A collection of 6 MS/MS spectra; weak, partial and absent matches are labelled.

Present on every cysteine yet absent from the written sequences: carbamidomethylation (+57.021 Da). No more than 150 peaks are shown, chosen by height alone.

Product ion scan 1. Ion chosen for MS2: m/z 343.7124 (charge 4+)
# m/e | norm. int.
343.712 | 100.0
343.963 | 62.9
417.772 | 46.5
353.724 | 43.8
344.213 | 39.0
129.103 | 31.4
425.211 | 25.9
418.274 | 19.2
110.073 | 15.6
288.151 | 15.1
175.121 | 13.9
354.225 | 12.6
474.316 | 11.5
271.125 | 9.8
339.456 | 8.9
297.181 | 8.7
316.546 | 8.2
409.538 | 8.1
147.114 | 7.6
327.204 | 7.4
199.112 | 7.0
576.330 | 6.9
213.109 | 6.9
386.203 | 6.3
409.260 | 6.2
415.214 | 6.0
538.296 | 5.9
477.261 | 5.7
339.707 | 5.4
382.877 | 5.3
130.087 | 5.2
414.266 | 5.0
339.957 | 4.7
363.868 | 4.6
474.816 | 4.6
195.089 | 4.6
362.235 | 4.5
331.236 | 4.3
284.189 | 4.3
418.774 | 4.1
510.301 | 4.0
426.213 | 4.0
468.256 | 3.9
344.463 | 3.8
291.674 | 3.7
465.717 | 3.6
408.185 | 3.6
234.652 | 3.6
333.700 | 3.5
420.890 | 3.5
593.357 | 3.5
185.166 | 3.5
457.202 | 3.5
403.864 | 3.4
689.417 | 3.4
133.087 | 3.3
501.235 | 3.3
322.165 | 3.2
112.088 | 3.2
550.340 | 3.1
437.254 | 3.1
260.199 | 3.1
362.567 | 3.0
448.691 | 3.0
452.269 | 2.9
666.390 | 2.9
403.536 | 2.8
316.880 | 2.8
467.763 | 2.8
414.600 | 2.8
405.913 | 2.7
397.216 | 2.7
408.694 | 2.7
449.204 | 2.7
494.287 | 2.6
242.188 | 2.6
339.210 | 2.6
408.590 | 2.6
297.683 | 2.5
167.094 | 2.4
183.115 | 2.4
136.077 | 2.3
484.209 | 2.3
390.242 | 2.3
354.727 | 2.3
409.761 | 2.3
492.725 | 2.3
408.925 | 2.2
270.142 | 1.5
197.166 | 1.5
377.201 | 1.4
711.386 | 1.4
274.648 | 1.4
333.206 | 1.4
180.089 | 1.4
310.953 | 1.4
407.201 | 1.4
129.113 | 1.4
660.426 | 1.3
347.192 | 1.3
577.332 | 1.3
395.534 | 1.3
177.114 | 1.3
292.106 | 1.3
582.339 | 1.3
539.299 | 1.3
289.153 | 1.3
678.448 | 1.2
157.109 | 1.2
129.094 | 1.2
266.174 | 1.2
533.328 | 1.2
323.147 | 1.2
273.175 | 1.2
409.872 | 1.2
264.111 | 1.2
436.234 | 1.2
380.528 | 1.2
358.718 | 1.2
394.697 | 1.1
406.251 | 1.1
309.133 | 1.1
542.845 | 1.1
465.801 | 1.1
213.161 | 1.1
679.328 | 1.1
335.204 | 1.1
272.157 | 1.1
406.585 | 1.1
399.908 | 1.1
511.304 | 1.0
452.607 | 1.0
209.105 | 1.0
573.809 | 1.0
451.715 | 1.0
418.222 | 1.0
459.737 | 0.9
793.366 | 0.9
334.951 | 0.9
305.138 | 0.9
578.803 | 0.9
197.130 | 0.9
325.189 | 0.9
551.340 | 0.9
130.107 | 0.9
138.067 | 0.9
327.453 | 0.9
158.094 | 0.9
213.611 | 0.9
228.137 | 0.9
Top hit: MRHLKIVYRR
Posterior probability: 99%
Other candidates: n/a
Share of listed intensity explained: 72%
Source protein: Large ribosomal subunit protein eL37 (RPL37, P61927)
Location: 64-73
Protein's organism: Homo sapiens
Interpreted peaks: y1 = 175.121, y3 = 494.287, y4 = 593.357, y4^2+ = 297.181, y5^2+ = 353.724, y6^2+ = 417.772, y7^2+ = 474.316, y7^3+ = 316.546, y8^2+ = 542.845, y8^3+ = 362.235, y9^3+ = 414.266, y9^4+ = 310.953, b2 = 288.151, b3 = 425.211, b3^2+ = 213.109, b4 = 538.296, b5 = 666.390, b5^2+ = 333.700, b6^2+ = 390.242, b9^3+ = 399.908, y1-H2O = 157.109, y1-NH3 = 158.094, y3-NH3 = 477.261, y4-NH3 = 576.330, y5-NH3 = 689.417, y6-NH3^2+ = 409.260, y7-NH3^2+ = 465.801, b2-H2O = 270.142, b2-NH3 = 271.125, b3-H2O = 407.201, b3-NH3 = 408.185, b5-NH3^2+ = 325.189, a3 = 397.216, a4 = 510.301, p-H2O^4+ = 339.210, p-NH3^4+ = 339.456, p^4+ = 343.712, int. IV-CO = 185.166, int. IV = 213.161, int. LK = 242.188, imm H = 110.073, imm R-NH3 = 112.088, imm R = 129.113, imm Y = 136.077, b3^2+ M+1 = 213.611, b2 M+1 = 289.153, y4^2+ M+1 = 297.683, y7^3+ M+1 = 316.880, p-NH3^4+ M+1 = 339.707, p-NH3^4+ M+2 = 339.957, p^4+ M+1 = 343.963, p^4+ M+2 = 344.213, p^4+ M+3 = 344.463, y5^2+ M+1 = 354.225, y5^2+ M+2 = 354.727, y8^3+ M+1 = 362.567, y6-NH3^2+ M+1 = 409.761, y9^3+ M+1 = 414.600, y6^2+ M+1 = 418.274, y6^2+ M+2 = 418.774, b3 M+1 = 426.213, y7^2+ M+1 = 474.816, a4 M+1 = 511.304, b4 M+1 = 539.299, y4-NH3 M+1 = 577.332

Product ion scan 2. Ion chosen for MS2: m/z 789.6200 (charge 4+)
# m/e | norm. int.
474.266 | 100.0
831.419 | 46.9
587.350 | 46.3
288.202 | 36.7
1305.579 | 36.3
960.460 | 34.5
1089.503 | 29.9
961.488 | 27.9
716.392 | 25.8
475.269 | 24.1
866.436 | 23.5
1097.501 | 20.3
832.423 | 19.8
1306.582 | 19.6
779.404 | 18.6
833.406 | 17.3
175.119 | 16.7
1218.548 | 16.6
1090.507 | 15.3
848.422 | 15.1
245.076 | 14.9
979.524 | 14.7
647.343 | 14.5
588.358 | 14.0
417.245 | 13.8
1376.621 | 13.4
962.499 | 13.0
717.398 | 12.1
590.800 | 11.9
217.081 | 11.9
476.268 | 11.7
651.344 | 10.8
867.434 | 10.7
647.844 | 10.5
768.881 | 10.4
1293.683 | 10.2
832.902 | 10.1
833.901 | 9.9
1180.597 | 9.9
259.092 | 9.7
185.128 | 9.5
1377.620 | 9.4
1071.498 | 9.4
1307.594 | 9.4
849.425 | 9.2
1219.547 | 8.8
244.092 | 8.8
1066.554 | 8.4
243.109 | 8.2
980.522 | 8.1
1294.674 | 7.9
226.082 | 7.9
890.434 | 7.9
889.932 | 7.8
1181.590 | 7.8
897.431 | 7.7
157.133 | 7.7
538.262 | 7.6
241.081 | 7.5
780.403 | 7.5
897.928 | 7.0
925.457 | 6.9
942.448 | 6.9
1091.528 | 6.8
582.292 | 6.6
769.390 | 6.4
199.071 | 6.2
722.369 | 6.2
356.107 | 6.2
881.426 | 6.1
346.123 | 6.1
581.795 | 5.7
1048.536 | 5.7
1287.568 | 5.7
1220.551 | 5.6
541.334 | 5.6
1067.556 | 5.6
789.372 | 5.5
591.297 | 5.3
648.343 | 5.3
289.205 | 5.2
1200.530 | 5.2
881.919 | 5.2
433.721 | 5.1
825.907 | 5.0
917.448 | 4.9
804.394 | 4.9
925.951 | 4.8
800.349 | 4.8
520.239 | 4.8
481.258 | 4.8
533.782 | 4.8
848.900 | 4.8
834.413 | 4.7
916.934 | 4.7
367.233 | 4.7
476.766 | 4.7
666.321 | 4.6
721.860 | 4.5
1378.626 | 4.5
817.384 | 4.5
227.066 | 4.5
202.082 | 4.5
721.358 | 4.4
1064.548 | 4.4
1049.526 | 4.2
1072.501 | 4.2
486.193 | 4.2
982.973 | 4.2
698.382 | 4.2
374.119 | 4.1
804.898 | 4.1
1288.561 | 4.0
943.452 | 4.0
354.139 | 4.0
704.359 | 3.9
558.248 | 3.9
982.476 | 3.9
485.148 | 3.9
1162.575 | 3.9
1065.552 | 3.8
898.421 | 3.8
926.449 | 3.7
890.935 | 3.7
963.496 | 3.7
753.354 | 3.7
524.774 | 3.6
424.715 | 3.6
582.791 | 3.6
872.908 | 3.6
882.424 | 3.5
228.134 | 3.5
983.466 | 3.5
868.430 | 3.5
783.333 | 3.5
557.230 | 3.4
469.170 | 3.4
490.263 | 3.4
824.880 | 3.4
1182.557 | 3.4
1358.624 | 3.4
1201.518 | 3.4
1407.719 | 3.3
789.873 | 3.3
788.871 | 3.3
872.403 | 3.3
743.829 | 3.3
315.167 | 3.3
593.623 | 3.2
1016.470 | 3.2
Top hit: IAESHLQSISNLNENQASEEEDELGELR picked at isotope +1
Posterior probability: 85%
Other candidates: n/a
Share of listed intensity explained: 78%
Source protein: Protein phosphatase 1 regulatory subunit 1B (PPP1R1B, Q9UD71)
Location: 85-112
Protein's organism: Homo sapiens
Interpreted peaks: y1 = 175.119, y2 = 288.202, y3 = 417.245, y4 = 474.266, y5 = 587.350, y6 = 716.392, y7 = 831.419, y8 = 960.460, y9 = 1089.503, y10 = 1218.548, y11 = 1305.579, y12 = 1376.621, b2 = 185.128, b5 = 538.262, b6 = 651.344, b7 = 779.404, b8 = 866.436, b8^2+ = 433.721, b9 = 979.524, b9^2+ = 490.263, b10 = 1066.554, b10^2+ = 533.782, b11 = 1180.597, b11^2+ = 590.800, b12 = 1293.683, b12^2+ = 647.343, b13 = 1407.719, b13^2+ = 704.359, b14^2+ = 768.881, b15^2+ = 825.907, b16^2+ = 889.932, b17^2+ = 925.457, y6-H2O = 698.382, y8-H2O = 942.448, y9-H2O = 1071.498, y10-H2O = 1200.530, y10-NH3 = 1201.518, y11-H2O = 1287.568, y13-H2O^2+ = 743.829, b8-H2O = 848.422, b8-H2O^2+ = 424.715, b9-H2O^2+ = 481.258, b10-H2O = 1048.536, b10-NH3 = 1049.526, b10-H2O^2+ = 524.774, b11-H2O = 1162.575, b11-H2O^2+ = 581.795, b11-NH3^2+ = 582.292, b16-NH3^2+ = 881.426, b17-NH3^2+ = 916.934, a2 = 157.133, p^4+ = 789.372, int. ES-H2O = 199.071, int. SN = 202.082, int. ES = 217.081, int. NE-H2O = 226.082, int. ED-H2O = 227.066, int. NL = 228.134, int. EE-H2O = 241.081, int. NQ = 243.109, int. NE = 244.092, int. ED = 245.076, int. EE = 259.092, int. ISN = 315.167, int. SEE = 346.123, int. ESH = 354.139, int. EED-H2O = 356.107, int. EED = 374.119, int. NENQ = 486.193, y2 M+1 = 289.205, y4 M+1 = 475.269, b11-NH3^2+ M+1 = 582.791, y5 M+1 = 588.358, b11^2+ M+1 = 591.297, b12^2+ M+1 = 647.844, b12^2+ M+2 = 648.343, y6 M+1 = 717.398, b7 M+1 = 780.403, y7 M+1 = 832.423, b8-H2O M+1 = 849.425, b8 M+1 = 867.434, b8 M+2 = 868.430, b16^2+ M+1 = 890.434, b16^2+ M+2 = 890.935, b17^2+ M+1 = 925.951, b17^2+ M+2 = 926.449, y8-H2O M+1 = 943.452, b9 M+1 = 980.522, b10 M+1 = 1067.556, y9-H2O M+1 = 1072.501, y9 M+1 = 1090.507, y10 M+1 = 1219.547, y10 M+2 = 1220.551, y11-H2O M+1 = 1288.561, y11 M+1 = 1306.582, y11 M+2 = 1307.594, y12 M+1 = 1377.620, y12 M+2 = 1378.626

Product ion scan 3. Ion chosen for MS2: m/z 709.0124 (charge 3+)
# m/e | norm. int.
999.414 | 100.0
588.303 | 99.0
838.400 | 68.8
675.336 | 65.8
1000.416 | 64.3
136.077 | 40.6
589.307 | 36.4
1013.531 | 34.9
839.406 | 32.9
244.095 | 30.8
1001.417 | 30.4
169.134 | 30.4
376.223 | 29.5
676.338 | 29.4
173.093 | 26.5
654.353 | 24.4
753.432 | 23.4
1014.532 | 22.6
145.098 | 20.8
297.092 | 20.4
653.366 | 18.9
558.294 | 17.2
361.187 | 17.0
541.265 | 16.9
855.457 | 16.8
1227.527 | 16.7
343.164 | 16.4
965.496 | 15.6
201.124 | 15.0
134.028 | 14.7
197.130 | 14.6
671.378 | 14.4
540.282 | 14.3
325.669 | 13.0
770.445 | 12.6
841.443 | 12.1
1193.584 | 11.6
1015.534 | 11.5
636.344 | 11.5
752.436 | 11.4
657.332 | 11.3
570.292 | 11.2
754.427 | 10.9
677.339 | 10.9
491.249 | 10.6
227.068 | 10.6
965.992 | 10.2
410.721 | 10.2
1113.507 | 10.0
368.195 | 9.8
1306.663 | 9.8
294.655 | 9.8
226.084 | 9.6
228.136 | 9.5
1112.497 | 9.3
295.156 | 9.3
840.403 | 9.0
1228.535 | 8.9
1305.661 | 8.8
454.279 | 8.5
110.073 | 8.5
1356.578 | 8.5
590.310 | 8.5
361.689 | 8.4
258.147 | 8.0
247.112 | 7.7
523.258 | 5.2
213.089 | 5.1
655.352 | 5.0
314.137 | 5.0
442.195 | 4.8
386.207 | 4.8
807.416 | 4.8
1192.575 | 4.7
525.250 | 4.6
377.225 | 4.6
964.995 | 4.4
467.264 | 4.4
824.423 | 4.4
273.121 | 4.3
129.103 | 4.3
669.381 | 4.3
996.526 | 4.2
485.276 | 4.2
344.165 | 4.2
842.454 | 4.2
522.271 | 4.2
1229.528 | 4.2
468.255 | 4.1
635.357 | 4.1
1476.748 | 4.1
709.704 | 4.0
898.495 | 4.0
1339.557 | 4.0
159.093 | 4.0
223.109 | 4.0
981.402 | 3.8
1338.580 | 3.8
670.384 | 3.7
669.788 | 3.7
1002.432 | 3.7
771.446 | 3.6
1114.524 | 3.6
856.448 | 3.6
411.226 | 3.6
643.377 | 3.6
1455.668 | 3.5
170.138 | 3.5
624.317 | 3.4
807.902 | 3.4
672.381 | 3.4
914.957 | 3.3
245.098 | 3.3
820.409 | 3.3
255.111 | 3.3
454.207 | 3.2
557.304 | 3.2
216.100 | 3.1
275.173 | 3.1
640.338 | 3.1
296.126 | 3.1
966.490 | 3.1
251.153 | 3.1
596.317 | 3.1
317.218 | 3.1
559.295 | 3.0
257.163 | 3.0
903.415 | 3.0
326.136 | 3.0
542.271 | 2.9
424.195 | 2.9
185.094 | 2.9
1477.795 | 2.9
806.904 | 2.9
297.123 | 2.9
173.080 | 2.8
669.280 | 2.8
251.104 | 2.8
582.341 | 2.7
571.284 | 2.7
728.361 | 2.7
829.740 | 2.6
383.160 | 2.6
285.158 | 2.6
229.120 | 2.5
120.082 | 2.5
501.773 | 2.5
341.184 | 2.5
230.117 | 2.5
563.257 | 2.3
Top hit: TAIGNTLVQDICYSPDTQK picked at isotope +1
Posterior probability: 60%
Other candidates: TAIGNTLVQ(+0.98)DICYSPDTQK - 30%
Source protein: Phenazine biosynthesis-like domain-containing protein (PBLD, P30039)
Location: 142-160
Protein's organism: Homo sapiens
Interpreted peaks, assuming the first: y2 = 275.173, y3 = 376.223, y4 = 491.249, y5 = 588.303, y5^2+ = 294.655, y6 = 675.336, y7 = 838.400, b2 = 173.093, b6 = 558.294, b7 = 671.378, b8 = 770.445, b10 = 1013.531, y1-H2O = 129.103, y2-H2O = 257.163, y2-NH3 = 258.147, y5-H2O = 570.292, y8-NH3 = 981.402, b6-H2O = 540.282, b6-NH3 = 541.265, b7-H2O = 653.366, b7-NH3 = 654.353, b8-H2O = 752.436, a2 = 145.098, int. SP = 185.094, int. DI-CO = 201.124, int. PD = 213.089, int. NT = 216.100, int. YS-CO = 223.109, int. VQ = 228.136, int. DI = 229.120, int. TQ = 230.117, int. QD = 244.095, int. YS = 251.104, int. GNT-H2O = 255.111, int. GNT = 273.121, int. IGN = 285.158, int. PDT-H2O = 296.126, int. PDT = 314.137, int. VQD = 343.164, int. IGNT = 386.207, int. PDTQ = 442.195, imm Y = 136.077, int. QD M+1 = 245.098, y5^2+ M+1 = 295.156, int. VQD M+1 = 344.165, y3 M+1 = 377.225, b6-NH3 M+1 = 542.271, b6 M+1 = 559.295, y5 M+1 = 589.307, y5 M+2 = 590.310, b7-NH3 M+1 = 655.352, b7 M+1 = 672.381, y6 M+1 = 676.338, y6 M+2 = 677.339, b8 M+1 = 771.446, y7 M+1 = 839.406, y7 M+2 = 840.403, b10 M+1 = 1014.532, b10 M+2 = 1015.534

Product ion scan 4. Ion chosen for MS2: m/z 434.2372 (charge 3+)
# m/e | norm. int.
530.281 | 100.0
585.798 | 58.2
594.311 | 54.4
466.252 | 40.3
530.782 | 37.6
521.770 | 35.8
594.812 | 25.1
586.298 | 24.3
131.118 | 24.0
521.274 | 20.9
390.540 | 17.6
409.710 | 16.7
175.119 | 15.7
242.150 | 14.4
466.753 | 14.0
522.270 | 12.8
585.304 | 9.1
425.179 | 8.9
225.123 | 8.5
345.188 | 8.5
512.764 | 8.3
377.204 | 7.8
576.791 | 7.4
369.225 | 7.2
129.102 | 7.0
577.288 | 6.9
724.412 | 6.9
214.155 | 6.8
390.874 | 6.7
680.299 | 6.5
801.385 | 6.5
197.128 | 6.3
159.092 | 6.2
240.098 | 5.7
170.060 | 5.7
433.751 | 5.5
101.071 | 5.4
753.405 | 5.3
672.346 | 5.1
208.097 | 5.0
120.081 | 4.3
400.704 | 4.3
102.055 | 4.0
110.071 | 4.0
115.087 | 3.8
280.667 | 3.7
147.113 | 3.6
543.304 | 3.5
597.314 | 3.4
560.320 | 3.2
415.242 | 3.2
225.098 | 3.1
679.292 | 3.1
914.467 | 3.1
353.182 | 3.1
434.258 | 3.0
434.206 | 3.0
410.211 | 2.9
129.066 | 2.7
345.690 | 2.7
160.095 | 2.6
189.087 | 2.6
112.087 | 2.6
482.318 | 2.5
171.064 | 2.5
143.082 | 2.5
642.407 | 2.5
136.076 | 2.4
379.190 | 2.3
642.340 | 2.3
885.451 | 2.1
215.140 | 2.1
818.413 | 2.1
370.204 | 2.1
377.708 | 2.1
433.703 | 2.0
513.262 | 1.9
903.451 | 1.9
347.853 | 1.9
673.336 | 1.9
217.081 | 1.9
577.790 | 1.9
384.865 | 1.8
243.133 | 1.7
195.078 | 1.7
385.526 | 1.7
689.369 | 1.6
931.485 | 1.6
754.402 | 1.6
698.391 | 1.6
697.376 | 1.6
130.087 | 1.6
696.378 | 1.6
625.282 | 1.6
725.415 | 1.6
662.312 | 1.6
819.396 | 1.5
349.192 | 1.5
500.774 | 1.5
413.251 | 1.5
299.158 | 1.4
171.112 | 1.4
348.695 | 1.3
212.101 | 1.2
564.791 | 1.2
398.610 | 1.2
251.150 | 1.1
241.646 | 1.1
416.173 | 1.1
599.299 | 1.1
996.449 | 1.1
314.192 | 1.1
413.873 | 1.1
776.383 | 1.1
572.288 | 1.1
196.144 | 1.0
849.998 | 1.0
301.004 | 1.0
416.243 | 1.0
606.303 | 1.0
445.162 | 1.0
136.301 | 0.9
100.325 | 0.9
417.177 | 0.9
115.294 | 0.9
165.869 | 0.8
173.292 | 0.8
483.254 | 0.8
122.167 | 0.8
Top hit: LQQLEEQTRR
Posterior probability: 99%
Other candidates: n/a
Share of listed intensity explained: 67%
Source protein: Bridging integrator 3 (BIN3, Q9NQY0)
Location: 31-40
Protein's organism: Homo sapiens
Interpreted peaks: y1 = 175.119, y4 = 560.320, y4^2+ = 280.667, y5 = 689.369, y5^2+ = 345.188, y6 = 818.413, y6^2+ = 409.710, y7^2+ = 466.252, y8^2+ = 530.281, y9^2+ = 594.311, b2 = 242.150, b3 = 370.204, y2-NH3 = 314.192, y3-NH3 = 415.242, y4-NH3 = 543.304, y5-NH3 = 672.346, y6-NH3 = 801.385, y6-H2O^2+ = 400.704, y7-NH3 = 914.467, y8-H2O^2+ = 521.274, y8-NH3^2+ = 521.770, y9-H2O^2+ = 585.304, y9-NH3^2+ = 585.798, b2-NH3 = 225.123, b3-NH3 = 353.182, a2 = 214.155, int. LE-CO = 215.140, int. LE = 243.133, imm Q = 101.071, imm E = 102.055, imm R-NH3 = 112.087, y5^2+ M+1 = 345.690, y6^2+ M+1 = 410.211, y3-NH3 M+1 = 416.243, y7^2+ M+1 = 466.753, y8-NH3^2+ M+1 = 522.270, y8^2+ M+1 = 530.782, y9-NH3^2+ M+1 = 586.298, y9^2+ M+1 = 594.812

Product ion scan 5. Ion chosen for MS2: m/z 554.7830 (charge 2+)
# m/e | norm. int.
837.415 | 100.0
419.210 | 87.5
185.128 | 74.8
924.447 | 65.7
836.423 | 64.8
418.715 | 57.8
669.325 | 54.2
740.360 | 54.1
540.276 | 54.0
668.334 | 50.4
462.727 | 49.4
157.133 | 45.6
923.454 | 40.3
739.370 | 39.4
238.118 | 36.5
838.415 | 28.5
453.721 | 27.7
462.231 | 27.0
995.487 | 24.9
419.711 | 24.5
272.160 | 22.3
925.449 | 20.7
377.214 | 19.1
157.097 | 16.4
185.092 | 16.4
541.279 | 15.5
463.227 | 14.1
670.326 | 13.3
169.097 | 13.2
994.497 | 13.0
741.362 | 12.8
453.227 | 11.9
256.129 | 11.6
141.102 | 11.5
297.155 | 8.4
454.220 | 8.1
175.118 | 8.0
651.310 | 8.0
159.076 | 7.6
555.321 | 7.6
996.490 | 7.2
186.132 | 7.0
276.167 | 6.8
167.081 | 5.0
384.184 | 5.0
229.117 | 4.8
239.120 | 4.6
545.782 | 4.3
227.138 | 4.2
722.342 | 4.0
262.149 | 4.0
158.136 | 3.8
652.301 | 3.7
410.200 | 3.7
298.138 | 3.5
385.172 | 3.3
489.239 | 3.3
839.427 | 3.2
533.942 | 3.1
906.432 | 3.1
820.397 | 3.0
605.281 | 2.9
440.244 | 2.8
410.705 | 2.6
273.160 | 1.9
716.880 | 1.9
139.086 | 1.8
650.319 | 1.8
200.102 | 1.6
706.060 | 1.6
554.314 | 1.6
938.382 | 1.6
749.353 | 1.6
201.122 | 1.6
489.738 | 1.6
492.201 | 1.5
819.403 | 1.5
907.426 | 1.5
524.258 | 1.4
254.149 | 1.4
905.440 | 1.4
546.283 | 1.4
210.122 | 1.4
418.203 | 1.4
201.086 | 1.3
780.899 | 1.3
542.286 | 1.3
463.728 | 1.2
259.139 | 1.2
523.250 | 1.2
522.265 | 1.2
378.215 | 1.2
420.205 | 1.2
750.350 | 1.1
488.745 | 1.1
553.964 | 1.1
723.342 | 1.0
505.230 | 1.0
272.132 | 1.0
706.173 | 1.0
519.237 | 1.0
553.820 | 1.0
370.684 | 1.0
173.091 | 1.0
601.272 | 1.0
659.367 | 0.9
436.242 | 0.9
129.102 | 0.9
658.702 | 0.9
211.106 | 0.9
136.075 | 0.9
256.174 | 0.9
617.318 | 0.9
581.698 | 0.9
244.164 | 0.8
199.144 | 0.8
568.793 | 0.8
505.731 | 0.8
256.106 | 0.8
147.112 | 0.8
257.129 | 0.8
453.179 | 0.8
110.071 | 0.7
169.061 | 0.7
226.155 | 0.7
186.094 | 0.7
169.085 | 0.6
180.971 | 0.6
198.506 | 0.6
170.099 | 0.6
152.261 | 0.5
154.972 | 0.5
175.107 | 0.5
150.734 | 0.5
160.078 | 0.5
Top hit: LASPAQ(+0.98)YTTR
Posterior probability: 98%
Other candidates: n/a
Share of listed intensity explained: 72%
Source protein: Chymotrypsin-like protease CTRL-1 (CTRL, P40313)
Location: 127-136
Protein's organism: Homo sapiens
Interpreted peaks: y1 = 175.118, y2 = 276.167, y3 = 377.214, y4 = 540.276, y5 = 669.325, y6 = 740.360, y6^2+ = 370.684, y7 = 837.415, y7^2+ = 419.210, y8 = 924.447, y8^2+ = 462.727, y9 = 995.487, b2 = 185.128, b3 = 272.160, b5 = 440.244, y2-NH3 = 259.139, y4-H2O = 522.265, y4-NH3 = 523.250, y5-H2O = 651.310, y5-NH3 = 652.301, y6-H2O = 722.342, y7-H2O = 819.403, y7-NH3 = 820.397, y7-H2O^2+ = 410.200, y8-H2O = 906.432, y8-H2O^2+ = 453.721, y9-H2O^2+ = 489.239, b3-H2O = 254.149, a2 = 157.133, a3 = 244.164, p-H2O^2+ = 545.782, int. PA-CO = 141.102, int. SP-CO = 157.097, int. AS = 159.076, int. SP-H2O = 167.081, int. PA = 169.097, int. AQ(+0.98)-CO = 173.091, int. SP = 185.092, int. AQ(+0.98) = 201.086, int. ASP-H2O = 238.118, int. ASP = 256.129, int. PAQ(+0.98) = 298.138, int. SPAQ(+0.98) = 385.172, imm Y = 136.075, a2 M+1 = 158.136, int. AS M+1 = 160.078, int. PA M+1 = 170.099, int. SP M+1 = 186.094, b2 M+1 = 186.132, int. ASP-H2O M+1 = 239.120, int. ASP M+1 = 257.129, b3 M+1 = 273.160, y3 M+1 = 378.215, y7-H2O^2+ M+1 = 410.705, y7^2+ M+1 = 419.711, y8-H2O^2+ M+1 = 454.220, y8^2+ M+1 = 463.227, y8^2+ M+2 = 463.728, y9-H2O^2+ M+1 = 489.738, y4 M+1 = 541.279, y4 M+2 = 542.286, p-H2O^2+ M+1 = 546.283, y5 M+1 = 670.326, y6-H2O M+1 = 723.342, y6 M+1 = 741.362, y7 M+1 = 838.415, y8 M+1 = 925.449, y9 M+1 = 996.490

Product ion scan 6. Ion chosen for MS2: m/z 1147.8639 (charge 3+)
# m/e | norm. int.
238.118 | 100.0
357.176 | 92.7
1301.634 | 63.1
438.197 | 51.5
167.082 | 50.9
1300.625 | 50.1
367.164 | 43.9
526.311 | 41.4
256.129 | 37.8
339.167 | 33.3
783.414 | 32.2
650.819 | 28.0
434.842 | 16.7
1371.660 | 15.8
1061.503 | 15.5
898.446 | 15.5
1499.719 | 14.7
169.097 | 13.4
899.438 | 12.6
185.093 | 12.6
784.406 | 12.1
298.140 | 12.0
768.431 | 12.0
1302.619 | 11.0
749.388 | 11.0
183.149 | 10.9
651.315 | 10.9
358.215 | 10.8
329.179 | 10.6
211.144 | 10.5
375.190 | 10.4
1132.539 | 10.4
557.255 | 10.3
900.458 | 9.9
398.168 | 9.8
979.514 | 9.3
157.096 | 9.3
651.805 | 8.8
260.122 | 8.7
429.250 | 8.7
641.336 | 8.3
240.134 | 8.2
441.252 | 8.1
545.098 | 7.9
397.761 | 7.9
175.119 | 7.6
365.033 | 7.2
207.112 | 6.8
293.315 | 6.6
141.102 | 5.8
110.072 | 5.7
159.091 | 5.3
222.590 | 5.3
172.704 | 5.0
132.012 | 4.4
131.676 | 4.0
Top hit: SAPSATPIFAPGEN(+0.98)CSPAWGAAPAAYDAADTHLR
Posterior probability: 85%
Other candidates: n/a
Share of listed intensity explained: 55%
Source protein: Guanidinoacetate N-methyltransferase (GAMT, Q14353)
Location: 2-35
Protein's organism: Homo sapiens
Interpreted peaks: y1 = 175.119, y4 = 526.311, y5 = 641.336, y7 = 783.414, y8 = 898.446, y9 = 1061.503, y10 = 1132.539, y12 = 1300.625, y12^2+ = 650.819, y13 = 1371.660, y15 = 1499.719, b3 = 256.129, b3-H2O = 238.118, int. AAP = 240.134, int. SAT = 260.122, int. PSAT = 357.176, int. PIF = 358.215, int. PIFA = 429.250, imm H = 110.072, imm W = 159.091, y12 M+1 = 1301.634

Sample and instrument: Material from Homo sapiens was analysed. The protease used was trypsin. Fragmentation method: HCD.